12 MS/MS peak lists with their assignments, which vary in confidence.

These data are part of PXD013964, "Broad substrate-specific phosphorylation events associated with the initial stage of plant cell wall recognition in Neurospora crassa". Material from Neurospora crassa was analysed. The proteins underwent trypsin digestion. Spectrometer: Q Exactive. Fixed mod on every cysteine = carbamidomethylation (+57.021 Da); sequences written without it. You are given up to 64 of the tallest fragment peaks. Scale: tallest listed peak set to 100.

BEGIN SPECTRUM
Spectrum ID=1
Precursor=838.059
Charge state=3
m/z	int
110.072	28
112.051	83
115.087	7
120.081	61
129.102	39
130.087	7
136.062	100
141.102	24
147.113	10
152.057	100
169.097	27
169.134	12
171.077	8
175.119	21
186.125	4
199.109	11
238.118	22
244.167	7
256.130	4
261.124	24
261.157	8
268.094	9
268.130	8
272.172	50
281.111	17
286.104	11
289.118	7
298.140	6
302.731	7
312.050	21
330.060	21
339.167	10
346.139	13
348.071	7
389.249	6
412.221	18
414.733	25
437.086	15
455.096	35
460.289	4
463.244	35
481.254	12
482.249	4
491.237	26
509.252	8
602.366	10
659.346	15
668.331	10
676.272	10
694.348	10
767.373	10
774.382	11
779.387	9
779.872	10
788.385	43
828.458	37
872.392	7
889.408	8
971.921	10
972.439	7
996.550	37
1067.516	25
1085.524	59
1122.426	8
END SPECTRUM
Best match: KAET[Phospho]PS[Phospho]PVSTPASTPAPEAAAGGKK via the M+2 peak
Estimated confidence: very weak, 25%
Next best: KAET[Phospho]PSPVSTPAST[Phospho]PAPEAAAGGKK via the M+2 peak (very weak, 25%); KAET[Phospho]PSPVST[Phospho]PASTPAPEAAAGGKK via the M+2 peak (very weak, 15%); KAET[Phospho]PSPVSTPAS[Phospho]TPAPEAAAGGKK via the M+2 peak (very weak, 10%); anything else (very weak, 25%)
The site of the modification is ambiguous.
Fragment annotation, assuming the first: 147.113 -> y1; 389.249 -> y4; 460.289 -> y5; 602.366 -> y7; 828.458 -> y9; 414.733 -> y9^2; 996.550 -> y11; 129.102 -> y1-18; 130.087 -> y1-17; 412.221 -> b4-98; 676.272 -> b6-98; 872.392 -> b8-98

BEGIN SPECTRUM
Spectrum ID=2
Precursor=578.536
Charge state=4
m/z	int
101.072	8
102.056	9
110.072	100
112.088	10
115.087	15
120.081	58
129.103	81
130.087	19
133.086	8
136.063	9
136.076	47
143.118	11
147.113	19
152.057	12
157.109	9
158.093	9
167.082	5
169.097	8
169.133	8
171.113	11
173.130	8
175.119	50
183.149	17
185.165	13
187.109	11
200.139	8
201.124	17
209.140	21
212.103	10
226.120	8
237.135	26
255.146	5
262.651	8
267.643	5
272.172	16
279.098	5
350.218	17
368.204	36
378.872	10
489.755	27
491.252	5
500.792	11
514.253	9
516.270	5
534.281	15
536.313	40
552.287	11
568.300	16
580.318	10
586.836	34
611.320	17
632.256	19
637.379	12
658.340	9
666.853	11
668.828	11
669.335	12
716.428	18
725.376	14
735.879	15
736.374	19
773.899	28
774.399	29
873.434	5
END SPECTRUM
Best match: IVHVS[Phospho]TSSSCTAQRPPHLPR via the M+1 peak
Estimated confidence: moderate, 75%
Next best: IVHVSTS[Phospho]SSCTAQRPPHLPR via the M+1 peak (very weak, 5%); anything else (very weak, 20%)
The site of the modification is ambiguous.
Fragment annotation, assuming the first: 175.119 -> y1; 272.172 -> y2; 716.428 -> y6; 500.792 -> y8^2; 536.313 -> y9^2; 586.836 -> y10^2; 666.853 -> y11^2; 350.218 -> b3; 157.109 -> y1-18; 158.093 -> y1-17; 255.146 -> y2-17; 658.340 -> y11-17^2; 185.165 -> a2; 101.072 -> imm Q; 110.072 -> imm H; 112.088 -> imm R-17

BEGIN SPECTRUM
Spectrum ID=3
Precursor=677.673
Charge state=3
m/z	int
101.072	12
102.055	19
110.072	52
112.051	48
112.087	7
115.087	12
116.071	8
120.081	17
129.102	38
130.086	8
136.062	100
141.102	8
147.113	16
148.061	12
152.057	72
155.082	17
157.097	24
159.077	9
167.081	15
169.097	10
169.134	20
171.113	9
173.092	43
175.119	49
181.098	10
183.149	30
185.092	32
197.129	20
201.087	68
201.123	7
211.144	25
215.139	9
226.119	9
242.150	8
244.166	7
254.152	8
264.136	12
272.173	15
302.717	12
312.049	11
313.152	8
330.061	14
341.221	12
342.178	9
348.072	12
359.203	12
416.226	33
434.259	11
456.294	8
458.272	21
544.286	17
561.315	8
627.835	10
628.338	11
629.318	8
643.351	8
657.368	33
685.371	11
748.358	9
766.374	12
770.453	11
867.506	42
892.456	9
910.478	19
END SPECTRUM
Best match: VPS[Phospho]PSGASTPTTPLLQGPSR via the M+1 peak
Estimated confidence: very weak, 35%
Next best: VPSPSGAS[Phospho]TPTTPLLQGPSR via the M+1 peak (very weak, 30%); VPSPS[Phospho]GASTPTTPLLQGPSR via the M+1 peak (very weak, 10%); VPSPSGAST[Phospho]PTTPLLQGPSR via the M+1 peak (very weak, 10%); anything else (very weak, 15%)
The site of the modification is ambiguous.
Fragment annotation, assuming the first: 175.119 -> y1; 359.203 -> y3; 416.226 -> y4; 544.286 -> y5; 657.368 -> y6; 770.453 -> y7; 867.506 -> y8; 434.259 -> y8^2; 197.129 -> b2; 342.178 -> y3-17; 264.136 -> y5-17^2; 766.374 -> b9-98; 169.134 -> a2; 313.152 -> internal PSGA; 101.072 -> imm Q; 112.087 -> imm R-17

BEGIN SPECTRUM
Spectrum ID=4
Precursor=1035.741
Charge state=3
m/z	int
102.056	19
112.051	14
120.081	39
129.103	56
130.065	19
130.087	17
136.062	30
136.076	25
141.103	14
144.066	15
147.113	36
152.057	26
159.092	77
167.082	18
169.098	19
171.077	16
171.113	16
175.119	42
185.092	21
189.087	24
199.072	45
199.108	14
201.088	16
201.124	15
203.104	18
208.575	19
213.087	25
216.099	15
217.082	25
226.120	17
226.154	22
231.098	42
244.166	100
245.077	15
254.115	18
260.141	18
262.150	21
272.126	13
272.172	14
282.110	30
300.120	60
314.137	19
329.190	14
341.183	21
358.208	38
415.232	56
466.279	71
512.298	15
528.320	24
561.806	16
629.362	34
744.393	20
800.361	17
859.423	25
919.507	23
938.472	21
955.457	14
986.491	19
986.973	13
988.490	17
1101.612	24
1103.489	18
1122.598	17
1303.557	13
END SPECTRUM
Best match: DTTWDGGLRDADAES[Phospho]DSEDEDDTGLNPK via the M+1 peak
Estimated confidence: weak, 45%
Next best: DTTWDGGLRDADAESDS[Phospho]EDEDDTGLNPK via the M+1 peak (very weak, 35%); DTT[Phospho]WDGGLRDADAESDSEDEDDTGLNPK via the M+1 peak (very weak, 5%)
The site of the modification is ambiguous.
Fragment annotation, assuming the first: 147.113 -> y1; 244.166 -> y2; 358.208 -> y3; 528.320 -> y5; 629.362 -> y6; 744.393 -> y7; 859.423 -> y8; 1103.489 -> y10; 217.082 -> b2; 1303.557 -> b12; 129.103 -> y1-18; 130.087 -> y1-17; 226.154 -> y2-18; 341.183 -> y3-17; 199.072 -> b2-18; 300.120 -> b3-18; 189.087 -> a2; 102.056 -> imm E; 159.092 -> imm W

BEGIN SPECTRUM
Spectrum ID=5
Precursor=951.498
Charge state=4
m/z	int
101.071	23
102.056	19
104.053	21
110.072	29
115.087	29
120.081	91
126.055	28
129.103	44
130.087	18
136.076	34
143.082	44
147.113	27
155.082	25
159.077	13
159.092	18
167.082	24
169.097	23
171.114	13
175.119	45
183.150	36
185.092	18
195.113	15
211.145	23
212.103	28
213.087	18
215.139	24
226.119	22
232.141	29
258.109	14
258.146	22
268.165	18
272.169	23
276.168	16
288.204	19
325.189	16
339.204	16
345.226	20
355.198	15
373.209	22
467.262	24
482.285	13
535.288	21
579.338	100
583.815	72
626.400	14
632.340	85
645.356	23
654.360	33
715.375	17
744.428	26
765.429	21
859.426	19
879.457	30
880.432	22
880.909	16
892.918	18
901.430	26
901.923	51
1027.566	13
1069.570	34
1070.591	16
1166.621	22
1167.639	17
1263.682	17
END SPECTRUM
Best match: SAITPGIAQPPQTDLSRS[Phospho]PGSLIGLPPPLGSPQQNTK via the M+2 peak
Estimated confidence: very weak, 20%
Next best: SAIT[Phospho]PGIAQPPQTDLSRSPGSLIGLPPPLGSPQQNTK via the M+2 peak (very weak, 20%); SAITPGIAQPPQTDLS[Phospho]RSPGSLIGLPPPLGSPQQNTK via the M+2 peak (very weak, 5%); SAITPGIAQPPQTDLSRSPGS[Phospho]LIGLPPPLGSPQQNTK via the M+2 peak (very weak, 5%); anything else (weak, 50%)
The site of the modification is ambiguous.
Fragment annotation, assuming the first: 147.113 -> y1; 715.375 -> y6; 859.426 -> y8; 1069.570 -> y10; 535.288 -> y10^2; 1166.621 -> y11; 583.815 -> y11^2; 1263.682 -> y12; 632.340 -> y12^2; 159.077 -> b2; 373.209 -> b4; 129.103 -> y1-18; 130.087 -> y1-17; 765.429 -> y15-17^2; 355.198 -> b4-18; 258.146 -> internal GSL; 268.165 -> internal PGI; 339.204 -> internal PGIA; 467.262 -> internal PGIAQ; 101.071 -> imm Q

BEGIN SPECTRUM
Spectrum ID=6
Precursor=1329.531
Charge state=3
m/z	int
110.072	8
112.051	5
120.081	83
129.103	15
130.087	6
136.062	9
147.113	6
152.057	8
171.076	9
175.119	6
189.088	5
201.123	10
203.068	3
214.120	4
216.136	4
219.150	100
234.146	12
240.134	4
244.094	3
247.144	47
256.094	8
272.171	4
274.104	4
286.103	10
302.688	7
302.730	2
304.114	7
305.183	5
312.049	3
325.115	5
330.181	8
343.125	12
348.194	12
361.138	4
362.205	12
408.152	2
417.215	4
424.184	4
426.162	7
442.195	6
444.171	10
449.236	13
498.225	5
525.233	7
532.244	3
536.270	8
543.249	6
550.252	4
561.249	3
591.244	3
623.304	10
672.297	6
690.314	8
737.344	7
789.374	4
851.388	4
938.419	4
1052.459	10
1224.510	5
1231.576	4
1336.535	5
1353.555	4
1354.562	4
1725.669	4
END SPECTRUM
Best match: FVTSDGTVNMQDSAIDDEVHMS[Phospho]GDEGDNSNNSSSGASK via the M+2 peak
Estimated confidence: moderate, 65%
Next best: FVTSDGTVNMQDS[Phospho]AIDDEVHMSGDEGDNSNNSSSGASK via the M+2 peak (very weak, 15%); FVTSDGT[Phospho]VNMQDSAIDDEVHMSGDEGDNSNNSSSGASK via the M+2 peak (very weak, 5%)
The site of the modification is ambiguous.
Fragment annotation, assuming the first: 147.113 -> y1; 234.146 -> y2; 305.183 -> y3; 362.205 -> y4; 449.236 -> y5; 536.270 -> y6; 623.304 -> y7; 737.344 -> y8; 851.388 -> y9; 938.419 -> y10; 1224.510 -> y13; 1353.555 -> y14; 247.144 -> b2; 348.194 -> b3; 550.252 -> b5; 129.103 -> y1-18; 130.087 -> y1-17; 216.136 -> y2-18; 1336.535 -> y14-17; 1725.669 -> y18-98; 330.181 -> b3-18; 417.215 -> b4-18; 532.244 -> b5-18; 690.314 -> b7-18; 789.374 -> b8-18; 219.150 -> a2; 171.076 -> internal TS-18; 189.088 -> internal TS; 201.123 -> internal VT; 203.068 -> internal SD; 214.120 -> internal VN; 244.094 -> internal QD; 256.094 -> internal DGT-18; 274.104 -> internal DGT; 286.103 -> internal TSD-18; 304.114 -> internal TSD; 361.138 -> internal TSDG; 110.072 -> imm H; 120.081 -> imm F; 1354.562 -> y14 iso1

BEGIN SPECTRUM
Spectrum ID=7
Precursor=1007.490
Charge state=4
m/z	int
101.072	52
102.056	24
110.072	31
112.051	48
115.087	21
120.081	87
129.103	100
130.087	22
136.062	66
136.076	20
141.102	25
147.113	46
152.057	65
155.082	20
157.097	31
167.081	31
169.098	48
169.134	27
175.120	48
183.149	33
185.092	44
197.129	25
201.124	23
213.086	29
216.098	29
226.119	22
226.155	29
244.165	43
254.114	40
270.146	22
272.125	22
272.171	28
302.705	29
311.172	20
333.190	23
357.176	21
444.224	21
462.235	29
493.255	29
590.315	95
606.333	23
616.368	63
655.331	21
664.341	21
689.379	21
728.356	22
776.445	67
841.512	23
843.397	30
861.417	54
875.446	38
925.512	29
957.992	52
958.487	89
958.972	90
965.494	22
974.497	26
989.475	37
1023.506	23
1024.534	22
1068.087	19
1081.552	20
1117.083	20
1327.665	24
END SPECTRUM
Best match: unidentified

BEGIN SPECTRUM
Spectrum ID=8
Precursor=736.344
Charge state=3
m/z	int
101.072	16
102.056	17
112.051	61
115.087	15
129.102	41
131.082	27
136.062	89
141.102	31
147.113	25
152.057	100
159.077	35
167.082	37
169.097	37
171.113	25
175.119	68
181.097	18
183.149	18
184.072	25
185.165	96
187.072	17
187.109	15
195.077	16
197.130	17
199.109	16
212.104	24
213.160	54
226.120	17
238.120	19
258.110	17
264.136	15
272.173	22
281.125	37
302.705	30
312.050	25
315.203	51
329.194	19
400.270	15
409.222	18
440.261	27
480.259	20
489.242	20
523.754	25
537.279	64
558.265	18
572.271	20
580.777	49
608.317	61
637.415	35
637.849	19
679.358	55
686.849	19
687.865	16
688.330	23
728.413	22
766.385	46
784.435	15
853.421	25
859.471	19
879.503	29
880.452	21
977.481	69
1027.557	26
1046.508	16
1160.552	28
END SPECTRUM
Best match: SATDVSTAPTQ[Deamidated]TS[Phospho]PPGLDKPR
Estimated confidence: very weak, 25%
Next best: SATDVSTAPTQTS[Phospho]PPGLDKPR via the M+1 peak (very weak, 10%); anything else (moderate, 65%)
Deamidation and a 13C precursor both add about 1 Da.
Fragment annotation, assuming the first: 175.119 -> y1; 272.173 -> y2; 400.270 -> y3; 879.503 -> y8; 440.261 -> y8^2; 1046.508 -> y9; 523.754 -> y9^2; 159.077 -> b2; 131.082 -> a2

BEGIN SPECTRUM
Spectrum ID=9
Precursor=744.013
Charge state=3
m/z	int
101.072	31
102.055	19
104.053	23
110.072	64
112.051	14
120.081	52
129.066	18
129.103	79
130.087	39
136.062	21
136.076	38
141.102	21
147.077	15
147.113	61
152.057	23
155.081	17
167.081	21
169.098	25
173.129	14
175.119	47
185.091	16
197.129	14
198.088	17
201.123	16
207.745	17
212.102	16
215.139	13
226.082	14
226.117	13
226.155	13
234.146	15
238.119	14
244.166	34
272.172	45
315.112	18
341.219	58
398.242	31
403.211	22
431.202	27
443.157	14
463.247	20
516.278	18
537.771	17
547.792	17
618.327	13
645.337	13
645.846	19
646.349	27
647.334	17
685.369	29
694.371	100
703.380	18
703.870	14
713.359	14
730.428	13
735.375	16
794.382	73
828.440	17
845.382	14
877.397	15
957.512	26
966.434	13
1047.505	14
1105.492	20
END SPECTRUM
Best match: S[Phospho]SSQEELRQQQLMETNLK via the M+1 peak
Estimated confidence: very weak, 20%
Next best: SS[Phospho]SQEELRQQQLMETNLK via the M+1 peak (very weak, 10%); SSS[Phospho]QEELRQQQLMETNLK via the M+1 peak (very weak, 10%); anything else (weak, 60%)
The site of the modification is ambiguous.
Fragment annotation, assuming the first: 147.113 -> y1; 735.375 -> y6; 129.103 -> y1-18; 130.087 -> y1-17; 101.072 -> imm Q; 102.055 -> imm E; 104.053 -> imm M

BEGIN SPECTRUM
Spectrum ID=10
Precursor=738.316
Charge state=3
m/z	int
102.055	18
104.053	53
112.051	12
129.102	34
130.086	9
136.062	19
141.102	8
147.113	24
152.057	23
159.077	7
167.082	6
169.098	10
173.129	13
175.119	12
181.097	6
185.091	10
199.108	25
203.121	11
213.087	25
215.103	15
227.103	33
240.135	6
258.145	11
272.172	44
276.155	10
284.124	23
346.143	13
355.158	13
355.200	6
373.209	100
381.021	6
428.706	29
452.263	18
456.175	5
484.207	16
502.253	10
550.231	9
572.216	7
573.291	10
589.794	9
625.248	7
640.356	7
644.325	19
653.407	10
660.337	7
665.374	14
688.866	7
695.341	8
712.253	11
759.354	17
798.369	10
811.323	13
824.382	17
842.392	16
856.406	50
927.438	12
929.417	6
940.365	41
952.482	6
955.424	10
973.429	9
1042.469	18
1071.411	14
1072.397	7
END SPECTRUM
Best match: KATS[Phospho]EDVEMVDAPDAAEPEK via the M+1 peak
Estimated confidence: weak, 60%
Next best: KAT[Phospho]SEDVEMVDAPDAAEPEK via the M+1 peak (weak, 40%)
The site of the modification is ambiguous.
Fragment annotation, assuming the first: 147.113 -> y1; 276.155 -> y2; 373.209 -> y3; 502.253 -> y4; 573.291 -> y5; 644.325 -> y6; 759.354 -> y7; 856.406 -> y8; 428.706 -> y8^2; 927.438 -> y9; 1042.469 -> y10; 712.253 -> b6; 811.323 -> b7; 940.365 -> b8; 1071.411 -> b9; 129.102 -> y1-18; 130.086 -> y1-17; 258.145 -> y2-18; 355.200 -> y3-18; 842.392 -> b8-98; 973.429 -> b9-98; 141.102 -> internal AP-28; 169.098 -> internal AP; 185.091 -> internal PD-28; 199.108 -> internal EP-28; 213.087 -> internal PD; 215.103 -> internal DV; 227.103 -> internal EP; 284.124 -> internal DAP; 346.143 -> internal MVD; 484.207 -> internal PDAAE; 102.055 -> imm E; 104.053 -> imm M

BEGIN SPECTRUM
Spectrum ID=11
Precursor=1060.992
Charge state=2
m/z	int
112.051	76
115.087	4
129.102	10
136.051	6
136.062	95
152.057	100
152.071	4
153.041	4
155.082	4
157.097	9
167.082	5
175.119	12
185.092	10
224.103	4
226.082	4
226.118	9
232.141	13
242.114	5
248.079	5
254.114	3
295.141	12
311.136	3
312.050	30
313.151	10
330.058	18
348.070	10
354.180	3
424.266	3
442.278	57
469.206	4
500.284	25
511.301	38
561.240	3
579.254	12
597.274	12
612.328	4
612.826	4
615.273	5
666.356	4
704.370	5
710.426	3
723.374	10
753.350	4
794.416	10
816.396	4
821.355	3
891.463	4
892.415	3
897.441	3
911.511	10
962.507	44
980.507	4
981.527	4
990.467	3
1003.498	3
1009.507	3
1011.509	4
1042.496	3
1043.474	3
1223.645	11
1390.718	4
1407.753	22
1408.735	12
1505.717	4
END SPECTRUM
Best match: AGPSSSGAPSPTNGGSAKS[Phospho]PLGR via the M+1 peak
Estimated confidence: strong, 90%
Fragment annotation: 175.119 -> y1; 232.141 -> y2; 442.278 -> y4; 1505.717 -> y15; 226.118 -> b3; 313.151 -> b4; 615.273 -> b8; 424.266 -> y4-18; 511.301 -> y5-98; 710.426 -> y7-98; 911.511 -> y10-98; 1223.645 -> y13-98; 612.328 -> y13-98^2; 704.370 -> y15-98^2; 295.141 -> b4-18; 469.206 -> b6-18; 1011.509 -> precursor-98^2; 224.103 -> internal GPS-18; 242.114 -> internal GPS; 612.826 -> y13-98^2 iso1

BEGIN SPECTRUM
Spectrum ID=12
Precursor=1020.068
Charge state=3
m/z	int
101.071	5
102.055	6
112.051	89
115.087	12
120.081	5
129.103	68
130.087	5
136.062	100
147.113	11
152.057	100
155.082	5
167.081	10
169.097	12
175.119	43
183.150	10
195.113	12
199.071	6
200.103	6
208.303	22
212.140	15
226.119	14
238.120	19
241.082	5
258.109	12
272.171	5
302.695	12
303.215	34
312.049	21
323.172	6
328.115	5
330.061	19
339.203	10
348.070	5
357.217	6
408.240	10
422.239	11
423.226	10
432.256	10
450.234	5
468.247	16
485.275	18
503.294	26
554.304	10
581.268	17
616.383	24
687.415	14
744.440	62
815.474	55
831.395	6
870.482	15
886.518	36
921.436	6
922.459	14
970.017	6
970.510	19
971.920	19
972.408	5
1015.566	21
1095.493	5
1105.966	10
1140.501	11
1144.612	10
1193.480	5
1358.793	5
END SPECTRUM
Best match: KVEQPS[Phospho]EDEAES[Phospho]ES[Phospho]EEEAAGALAEKR
Estimated confidence: strong, 90%
Fragment annotation: 175.119 -> y1; 303.215 -> y2; 432.256 -> y3; 503.294 -> y4; 616.383 -> y5; 687.415 -> y6; 744.440 -> y7; 815.474 -> y8; 408.240 -> y8^2; 886.518 -> y9; 1015.566 -> y10; 1144.612 -> y11; 357.217 -> b3; 485.275 -> b4; 1193.480 -> b10; 339.203 -> b3-18; 468.247 -> b4-17; 1095.493 -> b10-98; 200.103 -> internal AAG; 101.071 -> imm Q; 102.055 -> imm E